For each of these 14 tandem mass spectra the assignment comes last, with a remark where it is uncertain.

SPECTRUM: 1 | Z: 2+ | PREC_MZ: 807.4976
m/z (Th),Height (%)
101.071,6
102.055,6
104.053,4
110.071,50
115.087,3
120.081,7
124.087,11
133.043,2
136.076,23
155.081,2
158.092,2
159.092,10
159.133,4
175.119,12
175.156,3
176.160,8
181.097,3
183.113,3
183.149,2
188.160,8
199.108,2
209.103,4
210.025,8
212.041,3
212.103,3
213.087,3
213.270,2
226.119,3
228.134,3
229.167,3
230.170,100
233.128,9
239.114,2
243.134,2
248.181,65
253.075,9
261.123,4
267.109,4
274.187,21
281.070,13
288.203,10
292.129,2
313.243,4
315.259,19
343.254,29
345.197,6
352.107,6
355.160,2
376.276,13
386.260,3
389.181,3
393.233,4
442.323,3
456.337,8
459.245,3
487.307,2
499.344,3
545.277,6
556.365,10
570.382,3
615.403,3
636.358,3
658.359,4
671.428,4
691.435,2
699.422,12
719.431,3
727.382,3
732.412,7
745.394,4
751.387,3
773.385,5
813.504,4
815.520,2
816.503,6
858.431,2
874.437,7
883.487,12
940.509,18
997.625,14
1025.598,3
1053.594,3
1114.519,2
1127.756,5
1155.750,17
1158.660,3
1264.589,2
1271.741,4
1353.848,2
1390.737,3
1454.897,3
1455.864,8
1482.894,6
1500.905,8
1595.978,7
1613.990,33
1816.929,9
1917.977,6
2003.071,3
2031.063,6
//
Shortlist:
- (+229.16)-IINEVK(+229.16)PTEI (confidence 90%)
Precursor error: +0.1 ppm
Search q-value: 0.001
Source protein: GDP-mannose 4,6 dehydratase (GMDS, O60547)
Measured neutral mass: 1612.981 Da
Peak annotations:
ion	m/z
y4+	459.25
y5+	816.50
y8+	1158.66
y9+	1271.74
b1+	343.25
b2+	456.34
b3+	570.38
b4+	699.42
b6+	1155.75
b8+	1353.85
b9+	1482.89
y2-H2O+	243.13
a1+	315.26
a4+	671.43
a6+	1127.76
a9+	1454.90
precursor+	1613.99
E immonium	102.06
tag ion	230.17

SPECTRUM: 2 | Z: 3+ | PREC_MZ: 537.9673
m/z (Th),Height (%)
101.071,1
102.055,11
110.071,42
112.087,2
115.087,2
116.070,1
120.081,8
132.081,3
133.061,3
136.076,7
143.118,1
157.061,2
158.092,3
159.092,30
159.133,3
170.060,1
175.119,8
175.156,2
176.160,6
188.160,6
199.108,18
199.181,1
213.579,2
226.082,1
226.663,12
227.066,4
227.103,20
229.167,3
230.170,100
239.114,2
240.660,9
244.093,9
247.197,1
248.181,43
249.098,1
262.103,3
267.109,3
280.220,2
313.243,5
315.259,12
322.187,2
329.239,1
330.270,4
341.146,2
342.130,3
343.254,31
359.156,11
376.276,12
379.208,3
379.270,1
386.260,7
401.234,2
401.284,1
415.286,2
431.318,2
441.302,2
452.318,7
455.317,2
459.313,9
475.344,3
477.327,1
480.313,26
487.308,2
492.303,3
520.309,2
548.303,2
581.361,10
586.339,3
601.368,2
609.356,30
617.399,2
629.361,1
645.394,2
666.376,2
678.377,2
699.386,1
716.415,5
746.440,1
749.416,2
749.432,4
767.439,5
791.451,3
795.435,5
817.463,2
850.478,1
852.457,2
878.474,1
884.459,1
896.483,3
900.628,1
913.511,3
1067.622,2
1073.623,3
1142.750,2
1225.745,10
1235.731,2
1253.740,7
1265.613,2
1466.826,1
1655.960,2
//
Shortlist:
- (+229.16)-LHEWTK(+229.16)PEN (confidence 99%)
Precursor error: -1.3 ppm
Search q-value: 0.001
Source protein: Leukocyte elastase inhibitor (SERPINB1, P30740)
Measured neutral mass: 1610.880 Da
Peak annotations:
ion	m/z
y1+	133.06
y2+	262.10
y3+	359.16
y4+	716.42
y5+	817.46
b1+	343.25
b2+	480.31
b2++	240.66
b3+	609.36
b4+	795.44
b5+	896.48
b6+	1253.74
y2-H2O+	244.09
y3-H2O+	341.15
y3-NH3+	342.13
y4-NH3+	699.39
b5-H2O+	878.47
b6-H2O+	1235.73
a1+	315.26
a2+	452.32
a3+	581.36
a4+	767.44
a6+	1225.75
internal WTK(+229.16)	645.39
E immonium	102.06
H immonium	110.07
W immonium	159.09
tag ion	230.17

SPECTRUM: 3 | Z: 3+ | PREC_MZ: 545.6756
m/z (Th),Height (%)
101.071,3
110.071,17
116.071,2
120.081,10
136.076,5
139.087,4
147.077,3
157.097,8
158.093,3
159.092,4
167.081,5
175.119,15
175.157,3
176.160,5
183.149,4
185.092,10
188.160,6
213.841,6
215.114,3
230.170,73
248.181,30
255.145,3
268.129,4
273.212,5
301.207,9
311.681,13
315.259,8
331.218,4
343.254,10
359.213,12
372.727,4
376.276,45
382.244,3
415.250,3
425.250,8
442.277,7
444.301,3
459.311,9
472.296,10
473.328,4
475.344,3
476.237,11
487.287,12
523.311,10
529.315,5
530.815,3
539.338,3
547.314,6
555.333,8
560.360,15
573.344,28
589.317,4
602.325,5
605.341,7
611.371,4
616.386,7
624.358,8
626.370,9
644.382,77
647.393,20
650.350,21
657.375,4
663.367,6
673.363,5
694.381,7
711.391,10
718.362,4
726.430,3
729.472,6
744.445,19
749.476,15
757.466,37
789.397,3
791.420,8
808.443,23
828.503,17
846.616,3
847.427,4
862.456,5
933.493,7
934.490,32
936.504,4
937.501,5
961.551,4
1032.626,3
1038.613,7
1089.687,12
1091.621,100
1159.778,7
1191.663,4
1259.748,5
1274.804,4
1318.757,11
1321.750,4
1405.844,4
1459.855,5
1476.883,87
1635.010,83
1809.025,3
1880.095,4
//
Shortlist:
- (+229.16)-MDIEALK(+229.16)K(+229.16) (confidence 70%)
Measured neutral mass: 1634.005 Da
Peak annotations:
ion	m/z
y1+	376.28
y3+	846.62
y6+	1159.78
y7+	1274.80
b2+	476.24
b3+	589.32
b4+	718.36
b5+	789.40
b7+	1259.75
precursor+	1635.01
tag ion	230.17

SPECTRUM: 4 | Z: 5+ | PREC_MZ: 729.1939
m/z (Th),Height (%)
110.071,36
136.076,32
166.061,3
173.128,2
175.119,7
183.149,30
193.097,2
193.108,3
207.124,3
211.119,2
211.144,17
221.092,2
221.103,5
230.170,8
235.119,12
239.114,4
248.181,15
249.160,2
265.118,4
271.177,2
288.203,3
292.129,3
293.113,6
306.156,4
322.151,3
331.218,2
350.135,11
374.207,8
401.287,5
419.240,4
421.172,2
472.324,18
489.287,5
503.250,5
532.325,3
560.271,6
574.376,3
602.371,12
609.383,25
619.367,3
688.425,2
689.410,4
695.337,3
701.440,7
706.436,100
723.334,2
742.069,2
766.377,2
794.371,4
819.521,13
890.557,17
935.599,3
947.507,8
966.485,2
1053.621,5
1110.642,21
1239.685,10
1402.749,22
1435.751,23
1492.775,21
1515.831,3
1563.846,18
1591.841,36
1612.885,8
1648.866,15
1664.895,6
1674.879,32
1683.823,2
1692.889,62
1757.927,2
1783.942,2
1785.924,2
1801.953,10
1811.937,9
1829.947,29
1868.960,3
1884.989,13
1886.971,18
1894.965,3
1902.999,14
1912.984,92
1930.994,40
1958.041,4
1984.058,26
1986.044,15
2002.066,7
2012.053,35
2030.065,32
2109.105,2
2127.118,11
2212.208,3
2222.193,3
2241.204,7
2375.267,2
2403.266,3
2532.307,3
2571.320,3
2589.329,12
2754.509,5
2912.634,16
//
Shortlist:
- (+229.16)-TTGIVETHFTFK(+229.16)DLYFK(+229.16)M(+15.99)FDVGGQR as its M+1 isotope (confidence 35%)
Measured neutral mass: 3640.933 Da (M+1 peak)
Peak annotations:
ion	m/z
y1+	175.12
b1+	331.22
b3+	489.29
b4+	602.37
b5+	701.44
b15+	2212.21
a4+	574.38
H immonium	110.07
Y immonium	136.08
tag ion	230.17

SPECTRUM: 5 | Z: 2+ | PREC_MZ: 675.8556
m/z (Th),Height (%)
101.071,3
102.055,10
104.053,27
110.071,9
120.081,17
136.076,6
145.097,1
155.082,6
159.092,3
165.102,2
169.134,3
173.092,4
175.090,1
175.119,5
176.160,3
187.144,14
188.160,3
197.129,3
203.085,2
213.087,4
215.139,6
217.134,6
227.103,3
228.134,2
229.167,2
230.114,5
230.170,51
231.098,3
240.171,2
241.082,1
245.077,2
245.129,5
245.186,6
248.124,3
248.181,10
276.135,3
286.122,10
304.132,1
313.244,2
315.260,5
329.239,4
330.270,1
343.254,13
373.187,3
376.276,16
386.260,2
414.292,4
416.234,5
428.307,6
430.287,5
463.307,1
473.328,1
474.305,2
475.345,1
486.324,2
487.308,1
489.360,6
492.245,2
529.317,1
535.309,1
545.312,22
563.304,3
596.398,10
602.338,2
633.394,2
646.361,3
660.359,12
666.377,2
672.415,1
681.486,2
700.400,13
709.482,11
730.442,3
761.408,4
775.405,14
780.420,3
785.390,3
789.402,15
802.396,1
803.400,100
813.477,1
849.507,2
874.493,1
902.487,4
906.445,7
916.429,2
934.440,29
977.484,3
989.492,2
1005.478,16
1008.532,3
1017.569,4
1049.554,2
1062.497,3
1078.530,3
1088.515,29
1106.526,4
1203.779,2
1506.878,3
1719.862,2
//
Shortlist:
- (+229.16)-LSDEEMATIL (confidence 99%)
Precursor error: +1.1 ppm
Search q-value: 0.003
Measured neutral mass: 1349.697 Da
Peak annotations:
ion	m/z
y2+	245.19
b1+	343.25
b2+	430.29
b3+	545.31
b5+	803.40
b6+	934.44
b7+	1005.48
b8+	1106.53
b5-H2O+	785.39
b6-H2O+	916.43
b8-H2O+	1088.52
a1+	315.26
a5+	775.41
a6+	906.45
a7+	977.48
a8+	1078.53
internal MAT-H2O	286.12
internal MAT	304.13
E immonium	102.06
M immonium	104.05
tag ion	230.17

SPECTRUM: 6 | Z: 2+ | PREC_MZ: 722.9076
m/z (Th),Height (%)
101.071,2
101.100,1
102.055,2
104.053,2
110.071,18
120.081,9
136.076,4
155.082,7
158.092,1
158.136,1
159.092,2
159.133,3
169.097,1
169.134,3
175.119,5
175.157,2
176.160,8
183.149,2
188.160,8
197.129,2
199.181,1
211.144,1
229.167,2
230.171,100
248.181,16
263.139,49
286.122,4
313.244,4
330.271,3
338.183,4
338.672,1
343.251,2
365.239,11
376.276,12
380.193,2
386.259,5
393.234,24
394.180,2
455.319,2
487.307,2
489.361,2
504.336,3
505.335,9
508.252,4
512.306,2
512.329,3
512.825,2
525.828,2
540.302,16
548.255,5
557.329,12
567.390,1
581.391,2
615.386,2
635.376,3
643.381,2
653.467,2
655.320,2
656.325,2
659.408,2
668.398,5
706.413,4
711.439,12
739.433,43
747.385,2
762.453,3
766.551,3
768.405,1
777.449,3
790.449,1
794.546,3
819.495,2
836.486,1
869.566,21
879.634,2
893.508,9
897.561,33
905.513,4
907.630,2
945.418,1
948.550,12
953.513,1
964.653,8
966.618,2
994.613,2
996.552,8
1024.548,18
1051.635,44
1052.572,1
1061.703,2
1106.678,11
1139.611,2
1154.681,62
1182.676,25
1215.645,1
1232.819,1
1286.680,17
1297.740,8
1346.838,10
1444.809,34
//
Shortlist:
- (+229.16)-YFK(+229.16)PGMPF (confidence 98%)
Precursor error: +1.1 ppm
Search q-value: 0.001
Source protein: Complement C3 (C3, P01024)
Measured neutral mass: 1443.801 Da
Peak annotations:
ion	m/z
y2+	263.14
y3+	394.18
y5+	548.26
y6+	905.51
y7+	1052.57
b1+	393.23
b2+	540.30
b3+	897.56
b4+	994.61
b5+	1051.64
b6+	1182.68
a1+	365.24
a2+	512.31
a3+	869.57
a4+	966.62
a6+	1154.68
precursor+	1444.81
internal PGM	286.12
internal K(+229.16)PGM	643.38
internal FK(+229.16)PG	659.41
M immonium	104.05
F immonium	120.08
Y immonium	136.08
tag ion	230.17

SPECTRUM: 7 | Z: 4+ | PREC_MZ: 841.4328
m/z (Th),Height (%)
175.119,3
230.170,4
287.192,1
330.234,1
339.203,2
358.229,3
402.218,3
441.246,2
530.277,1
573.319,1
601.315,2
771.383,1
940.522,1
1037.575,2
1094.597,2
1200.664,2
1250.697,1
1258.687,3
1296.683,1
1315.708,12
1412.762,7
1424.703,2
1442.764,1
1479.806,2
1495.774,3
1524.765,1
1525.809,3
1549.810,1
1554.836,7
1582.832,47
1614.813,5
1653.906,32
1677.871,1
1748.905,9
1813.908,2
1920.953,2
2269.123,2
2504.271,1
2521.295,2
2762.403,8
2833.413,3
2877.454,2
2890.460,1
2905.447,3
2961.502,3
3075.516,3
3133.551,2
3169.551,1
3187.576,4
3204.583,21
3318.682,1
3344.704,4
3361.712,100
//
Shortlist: no peptide assigned
Measured neutral mass: 3361.702 Da

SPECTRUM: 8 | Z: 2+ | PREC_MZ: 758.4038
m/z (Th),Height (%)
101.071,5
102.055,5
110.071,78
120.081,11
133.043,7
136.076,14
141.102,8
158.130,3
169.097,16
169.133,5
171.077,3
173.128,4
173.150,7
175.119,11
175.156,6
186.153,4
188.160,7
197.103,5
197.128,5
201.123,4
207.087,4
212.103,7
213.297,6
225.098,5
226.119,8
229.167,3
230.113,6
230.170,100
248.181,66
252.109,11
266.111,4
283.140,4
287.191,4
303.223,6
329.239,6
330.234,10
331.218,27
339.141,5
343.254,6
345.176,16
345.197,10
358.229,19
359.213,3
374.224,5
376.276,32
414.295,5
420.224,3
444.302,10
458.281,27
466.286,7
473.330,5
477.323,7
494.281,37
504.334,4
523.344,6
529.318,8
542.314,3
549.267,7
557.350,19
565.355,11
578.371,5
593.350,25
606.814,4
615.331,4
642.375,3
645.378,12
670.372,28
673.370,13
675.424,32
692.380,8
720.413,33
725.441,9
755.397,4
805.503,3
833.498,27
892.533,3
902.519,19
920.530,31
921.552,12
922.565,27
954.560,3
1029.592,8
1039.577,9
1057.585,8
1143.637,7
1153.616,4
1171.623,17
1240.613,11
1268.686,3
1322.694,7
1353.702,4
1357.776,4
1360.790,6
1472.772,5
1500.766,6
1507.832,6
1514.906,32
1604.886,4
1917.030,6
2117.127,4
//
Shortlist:
- (+229.16)-LDVYLSHNPAGT (confidence 99%)
Precursor error: -0.1 ppm
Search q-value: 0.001
Measured neutral mass: 1514.793 Da
Peak annotations:
ion	m/z
y4+	345.18
b1+	343.25
b2+	458.28
b3+	557.35
b4+	720.41
b5+	833.50
b6+	920.53
b7+	1057.59
b8+	1171.62
b9+	1268.69
y1-H2O+	102.06
y3-H2O+	230.11
b6-H2O+	902.52
b7-H2O+	1039.58
b8-H2O+	1153.62
b10-NH3+	1322.69
a5+	805.50
a6+	892.53
a7+	1029.59
a8+	1143.64
internal PAG	226.12
internal NPA	283.14
internal SHN	339.14
H immonium	110.07
Y immonium	136.08
tag ion	230.17

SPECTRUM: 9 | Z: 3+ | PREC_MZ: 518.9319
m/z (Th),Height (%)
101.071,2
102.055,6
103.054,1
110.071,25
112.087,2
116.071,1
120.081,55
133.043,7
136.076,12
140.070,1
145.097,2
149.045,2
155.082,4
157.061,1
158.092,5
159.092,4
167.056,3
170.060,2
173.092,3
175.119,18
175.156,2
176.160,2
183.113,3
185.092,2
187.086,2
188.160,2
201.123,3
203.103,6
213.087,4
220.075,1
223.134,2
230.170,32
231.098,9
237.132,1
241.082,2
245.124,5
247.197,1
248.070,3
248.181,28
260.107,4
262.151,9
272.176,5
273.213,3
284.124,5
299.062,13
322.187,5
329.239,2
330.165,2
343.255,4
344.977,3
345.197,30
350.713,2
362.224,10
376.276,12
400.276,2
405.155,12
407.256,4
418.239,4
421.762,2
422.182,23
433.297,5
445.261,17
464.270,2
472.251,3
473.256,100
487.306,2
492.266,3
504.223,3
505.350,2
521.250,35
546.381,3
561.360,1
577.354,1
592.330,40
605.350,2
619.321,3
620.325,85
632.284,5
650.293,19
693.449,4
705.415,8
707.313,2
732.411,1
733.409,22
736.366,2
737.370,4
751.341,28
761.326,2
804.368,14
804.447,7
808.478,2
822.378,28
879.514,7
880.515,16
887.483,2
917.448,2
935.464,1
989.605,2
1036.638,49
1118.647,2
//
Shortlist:
- (+229.16)-DQFLATEVC(+57.02)SR (confidence 99%)
Precursor error: +1.8 ppm
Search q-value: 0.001
Source protein: Gastric triacylglycerol lipase (LIPF, P07098)
Measured neutral mass: 1553.774 Da
Peak annotations:
ion	m/z
y1+	175.12
y2+	262.15
y3+	422.18
y4+	521.25
y5+	650.29
y6+	751.34
y7+	822.38
y8+	935.46
b1+	345.20
b2+	473.26
b3+	620.33
b4+	733.41
b5+	804.45
y1-NH3+	158.09
y2-NH3+	245.12
y3-NH3+	405.16
y4-NH3+	504.22
y5-H2O+	632.28
y7-H2O+	804.37
y8-H2O+	917.45
b6-H2O+	887.48
a2+	445.26
a3+	592.33
a4+	705.42
internal AT-CO	145.10
internal AT-H2O	155.08
internal AT	173.09
internal TE-CO	203.10
internal TE-H2O	213.09
internal C(+57.02)S-CO	220.08
internal TE	231.10
internal C(+57.02)S	248.07
internal VC(+57.02)	260.11
internal TEV	330.17
Q immonium	101.07
E immonium	102.06
R-NH3 immonium	112.09
F immonium	120.08
C(cam) immonium	133.04
tag ion	230.17

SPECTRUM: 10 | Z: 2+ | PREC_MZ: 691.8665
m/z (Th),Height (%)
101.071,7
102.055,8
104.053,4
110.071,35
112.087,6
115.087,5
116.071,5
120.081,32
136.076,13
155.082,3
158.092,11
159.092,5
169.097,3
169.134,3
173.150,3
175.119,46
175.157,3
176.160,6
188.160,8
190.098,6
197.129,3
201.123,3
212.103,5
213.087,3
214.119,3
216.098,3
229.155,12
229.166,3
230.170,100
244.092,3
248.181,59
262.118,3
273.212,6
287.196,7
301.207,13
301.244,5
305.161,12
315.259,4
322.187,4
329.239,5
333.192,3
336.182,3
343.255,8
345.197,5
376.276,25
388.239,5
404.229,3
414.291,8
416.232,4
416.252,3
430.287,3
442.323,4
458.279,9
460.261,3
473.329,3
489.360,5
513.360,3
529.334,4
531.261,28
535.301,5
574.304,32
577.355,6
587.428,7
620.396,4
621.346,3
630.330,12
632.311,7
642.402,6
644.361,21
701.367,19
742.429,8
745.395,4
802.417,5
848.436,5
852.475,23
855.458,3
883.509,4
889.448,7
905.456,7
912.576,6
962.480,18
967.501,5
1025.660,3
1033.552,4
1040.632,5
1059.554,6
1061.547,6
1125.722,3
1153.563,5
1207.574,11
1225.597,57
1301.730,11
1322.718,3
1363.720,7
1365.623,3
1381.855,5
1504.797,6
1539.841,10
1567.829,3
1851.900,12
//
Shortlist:
- (+229.16)-GEDVAFGGVFR (confidence 99%)
Precursor error: -0.6 ppm
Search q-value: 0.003
Source protein: 2-oxoisovalerate dehydrogenase subunit beta, mitochondrial (BCKDHB, P21953)
Measured neutral mass: 1381.718 Da
Peak annotations:
ion	m/z
y1+	175.12
y2+	322.19
y5+	535.30
y8+	852.48
y9+	967.50
b2+	416.23
b3+	531.26
b4+	630.33
b5+	701.37
b6+	848.44
b7+	905.46
b8+	962.48
b9+	1061.55
y1-NH3+	158.09
y2-NH3+	305.16
y3-NH3+	404.23
a2+	388.24
a9+	1033.55
internal GGV	214.12
internal FGG	262.12
E immonium	102.06
R-NH3 immonium	112.09
F immonium	120.08
tag ion	230.17

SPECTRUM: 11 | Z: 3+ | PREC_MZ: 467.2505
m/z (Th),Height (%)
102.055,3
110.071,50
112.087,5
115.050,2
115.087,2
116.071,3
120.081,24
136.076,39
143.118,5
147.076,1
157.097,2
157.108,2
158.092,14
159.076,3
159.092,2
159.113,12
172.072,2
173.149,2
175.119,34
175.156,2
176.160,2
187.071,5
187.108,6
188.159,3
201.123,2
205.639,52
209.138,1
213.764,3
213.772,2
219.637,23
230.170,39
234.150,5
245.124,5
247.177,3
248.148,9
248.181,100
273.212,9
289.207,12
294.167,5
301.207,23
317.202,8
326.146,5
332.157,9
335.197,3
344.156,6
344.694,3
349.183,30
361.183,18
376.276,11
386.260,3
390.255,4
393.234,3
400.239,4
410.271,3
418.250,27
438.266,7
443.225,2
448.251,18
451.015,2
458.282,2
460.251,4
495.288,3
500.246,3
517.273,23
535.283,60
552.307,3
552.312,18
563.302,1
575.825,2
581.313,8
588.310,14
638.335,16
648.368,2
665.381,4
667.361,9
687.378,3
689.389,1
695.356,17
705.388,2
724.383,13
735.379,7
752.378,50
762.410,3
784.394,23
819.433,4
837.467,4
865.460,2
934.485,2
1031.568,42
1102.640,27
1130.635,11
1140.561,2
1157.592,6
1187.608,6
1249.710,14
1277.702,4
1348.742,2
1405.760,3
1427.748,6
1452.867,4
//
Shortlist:
- (+229.16)-STYGGGLSVSSR (confidence 99%)
Precursor error: -0.7 ppm
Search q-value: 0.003
Source protein: Keratin, type I cytoskeletal 16 (KRT16, P08779)
Measured neutral mass: 1398.730 Da
Peak annotations:
ion	m/z
y1+	175.12
y3+	349.18
y4+	448.25
y5+	535.28
y6+	648.37
y7+	705.39
y8+	762.41
y9+	819.43
b1+	317.20
b2+	418.25
b3+	581.31
b4+	638.34
b5+	695.36
b6+	752.38
b7+	865.46
y1-H2O+	157.11
y1-NH3+	158.09
y2-NH3+	245.12
y3-NH3+	332.16
y5-H2O+	517.27
y7-H2O+	687.38
b2-H2O+	400.24
b3-H2O+	563.30
b8-H2O+	934.49
a1+	289.21
a2+	390.26
a5+	667.36
a6+	724.38
a7+	837.47
internal GGG	172.07
R-NH3 immonium	112.09
Y immonium	136.08
tag ion	230.17

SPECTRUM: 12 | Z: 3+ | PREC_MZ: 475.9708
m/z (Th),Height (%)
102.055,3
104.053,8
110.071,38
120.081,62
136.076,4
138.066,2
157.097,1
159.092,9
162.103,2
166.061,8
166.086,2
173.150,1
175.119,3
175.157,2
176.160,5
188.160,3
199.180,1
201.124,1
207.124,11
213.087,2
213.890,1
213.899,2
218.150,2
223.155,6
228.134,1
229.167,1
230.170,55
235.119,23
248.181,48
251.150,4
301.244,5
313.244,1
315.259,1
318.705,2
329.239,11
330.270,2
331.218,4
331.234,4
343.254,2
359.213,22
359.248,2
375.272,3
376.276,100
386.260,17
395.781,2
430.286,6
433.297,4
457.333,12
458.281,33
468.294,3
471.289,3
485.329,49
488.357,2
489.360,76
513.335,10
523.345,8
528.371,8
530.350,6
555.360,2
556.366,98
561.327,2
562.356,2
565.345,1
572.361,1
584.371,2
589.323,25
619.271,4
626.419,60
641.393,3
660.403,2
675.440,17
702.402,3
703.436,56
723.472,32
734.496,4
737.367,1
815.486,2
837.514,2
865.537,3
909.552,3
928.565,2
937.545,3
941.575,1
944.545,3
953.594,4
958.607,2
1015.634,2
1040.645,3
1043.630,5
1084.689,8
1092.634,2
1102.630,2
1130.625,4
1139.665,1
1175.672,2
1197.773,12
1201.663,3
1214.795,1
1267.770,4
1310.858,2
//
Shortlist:
- (+229.16)-VGVAFPHIK(+229.16) (confidence 99%)
Precursor error: -0.3 ppm
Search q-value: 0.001
Source protein: X-ray repair cross-complementing protein 5 (XRCC5, P13010)
Measured neutral mass: 1424.891 Da
Peak annotations:
ion	m/z
y1+	376.28
y2+	489.36
y3+	626.42
y4+	723.47
y6+	941.58
y6++	471.29
y7+	1040.65
b1+	329.24
b2+	386.26
b3+	485.33
b4+	556.37
b5+	703.44
b7+	937.55
y1-NH3+	359.25
a1+	301.24
a3+	457.33
a4+	528.37
a5+	675.44
a7+	909.55
internal GV	157.10
internal PH-CO	207.12
internal HI-CO	223.16
internal GVA	228.13
internal PH	235.12
internal HI	251.15
H immonium	110.07
F immonium	120.08
tag ion	230.17

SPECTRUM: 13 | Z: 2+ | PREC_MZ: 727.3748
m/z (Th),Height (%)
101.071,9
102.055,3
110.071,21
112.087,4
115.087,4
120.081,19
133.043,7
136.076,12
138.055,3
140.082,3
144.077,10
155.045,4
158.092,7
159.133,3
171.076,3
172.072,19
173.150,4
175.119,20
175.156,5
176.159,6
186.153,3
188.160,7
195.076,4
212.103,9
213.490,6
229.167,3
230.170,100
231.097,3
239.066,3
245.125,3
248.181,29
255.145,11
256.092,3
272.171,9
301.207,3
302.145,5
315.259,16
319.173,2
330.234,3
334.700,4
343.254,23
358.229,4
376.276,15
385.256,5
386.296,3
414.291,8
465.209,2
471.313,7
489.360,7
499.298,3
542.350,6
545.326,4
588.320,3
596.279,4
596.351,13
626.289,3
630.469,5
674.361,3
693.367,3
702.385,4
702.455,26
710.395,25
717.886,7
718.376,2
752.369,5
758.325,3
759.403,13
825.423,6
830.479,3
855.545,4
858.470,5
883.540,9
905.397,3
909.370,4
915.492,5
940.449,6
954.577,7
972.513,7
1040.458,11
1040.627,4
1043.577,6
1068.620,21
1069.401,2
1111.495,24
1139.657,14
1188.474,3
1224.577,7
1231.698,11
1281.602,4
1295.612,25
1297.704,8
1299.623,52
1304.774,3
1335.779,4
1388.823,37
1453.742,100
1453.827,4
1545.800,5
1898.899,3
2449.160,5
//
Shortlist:
- (+229.16)-LAGAC(+57.02)GVGGYGSR (confidence 99%)
Precursor error: +0.3 ppm
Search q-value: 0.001
Source protein: Keratin, type II cytoskeletal 5 (KRT5, P13647)
Measured neutral mass: 1452.735 Da
Peak annotations:
ion	m/z
y1+	175.12
y3+	319.17
y6+	596.28
y8+	752.37
y11+	1040.46
y12+	1111.50
b1+	343.25
b2+	414.29
b3+	471.31
b4+	542.35
b5+	702.39
b6+	759.40
b7+	858.47
b8+	915.49
b9+	972.51
y1-NH3+	158.09
y2-NH3+	245.13
y3-NH3+	302.15
y4-NH3+	465.21
a1+	315.26
a2+	386.30
a7+	830.48
precursor-H2O++	718.38
precursor+	1453.74
R-NH3 immonium	112.09
C(cam) immonium	133.04
Y immonium	136.08
tag ion	230.17

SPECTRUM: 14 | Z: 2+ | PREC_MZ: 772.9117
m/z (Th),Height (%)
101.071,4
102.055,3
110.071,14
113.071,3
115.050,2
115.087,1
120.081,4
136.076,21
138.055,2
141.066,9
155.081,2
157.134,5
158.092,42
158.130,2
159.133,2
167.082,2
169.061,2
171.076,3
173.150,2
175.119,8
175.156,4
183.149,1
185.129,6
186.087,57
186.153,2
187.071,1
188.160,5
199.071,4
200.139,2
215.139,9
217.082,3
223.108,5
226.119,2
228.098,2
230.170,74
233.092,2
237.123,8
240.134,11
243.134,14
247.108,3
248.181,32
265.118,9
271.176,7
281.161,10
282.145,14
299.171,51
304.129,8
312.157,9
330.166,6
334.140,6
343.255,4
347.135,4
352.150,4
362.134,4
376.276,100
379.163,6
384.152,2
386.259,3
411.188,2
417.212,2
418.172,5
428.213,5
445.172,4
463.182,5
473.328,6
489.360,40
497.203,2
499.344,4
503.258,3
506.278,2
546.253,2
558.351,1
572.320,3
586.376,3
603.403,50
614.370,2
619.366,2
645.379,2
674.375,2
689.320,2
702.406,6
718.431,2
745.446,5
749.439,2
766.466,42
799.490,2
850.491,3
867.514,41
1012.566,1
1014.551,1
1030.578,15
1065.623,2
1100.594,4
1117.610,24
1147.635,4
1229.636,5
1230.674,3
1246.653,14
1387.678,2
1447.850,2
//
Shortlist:
- NALESYTYNIK(+229.16) (confidence 99%)
Precursor error: +0.2 ppm
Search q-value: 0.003
Source protein: Heat shock-related 70 kDa protein 2 (HSPA2, P54652)
Measured neutral mass: 1543.809 Da
Peak annotations:
ion	m/z
y1+	376.28
y2+	489.36
y3+	603.40
y4+	766.47
y5+	867.51
y6+	1030.58
y7+	1117.61
y8+	1246.65
b2+	186.09
b3+	299.17
b4+	428.21
y3-NH3+	586.38
y4-NH3+	749.44
y5-NH3+	850.49
y6-H2O+	1012.57
y8-NH3+	1229.64
b2-NH3+	169.06
b3-H2O+	281.16
b3-NH3+	282.15
b4-NH3+	411.19
a2+	158.09
a3+	271.18
internal AL-CO	157.13
internal AL	185.13
internal ES-H2O	199.07
internal LE-CO	215.14
internal ES	217.08
internal YT-CO	237.12
internal LE	243.13
internal YT-H2O	247.11
internal YT	265.12
internal LES-H2O	312.16
internal LES	330.17
internal SYT-H2O	334.14
internal SYT	352.15
internal TYN	379.16
E immonium	102.06
Y immonium	136.08
tag ion	230.17

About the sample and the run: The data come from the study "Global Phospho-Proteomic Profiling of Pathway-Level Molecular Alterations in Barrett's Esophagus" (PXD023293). In terms of species, the sample is from Homo sapiens. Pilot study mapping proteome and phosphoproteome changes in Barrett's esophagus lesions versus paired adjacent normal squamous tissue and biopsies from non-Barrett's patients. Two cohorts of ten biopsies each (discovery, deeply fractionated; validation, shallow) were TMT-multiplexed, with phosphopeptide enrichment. Digestion protease: trypsin. The spectra were recorded on Q Exactive HF-X. Peaks come from MaxQuant's processed lists, in which most multiply charged fragments are given as 1+.